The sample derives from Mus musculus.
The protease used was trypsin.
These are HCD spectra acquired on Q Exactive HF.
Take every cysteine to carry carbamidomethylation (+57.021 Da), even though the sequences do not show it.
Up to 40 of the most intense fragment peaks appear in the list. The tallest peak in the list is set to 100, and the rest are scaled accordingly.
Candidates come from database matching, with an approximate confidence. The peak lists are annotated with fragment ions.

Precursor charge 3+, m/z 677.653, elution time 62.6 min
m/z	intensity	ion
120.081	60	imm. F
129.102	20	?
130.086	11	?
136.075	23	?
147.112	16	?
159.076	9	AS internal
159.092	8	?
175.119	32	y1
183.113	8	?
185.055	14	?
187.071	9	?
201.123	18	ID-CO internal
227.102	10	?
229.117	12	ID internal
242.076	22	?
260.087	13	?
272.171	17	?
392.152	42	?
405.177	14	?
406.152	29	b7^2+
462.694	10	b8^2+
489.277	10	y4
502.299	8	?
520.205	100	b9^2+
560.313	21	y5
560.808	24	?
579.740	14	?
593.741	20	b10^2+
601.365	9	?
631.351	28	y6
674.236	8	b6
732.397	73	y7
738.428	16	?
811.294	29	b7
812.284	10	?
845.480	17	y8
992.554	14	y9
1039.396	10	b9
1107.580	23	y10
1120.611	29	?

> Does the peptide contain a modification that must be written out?
Yes, modified as follows: deamidation on N5.

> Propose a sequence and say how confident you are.
DDDRN(+0.98)GHIDFITAASNLR
Probability: 90%
Competing matches: none in contention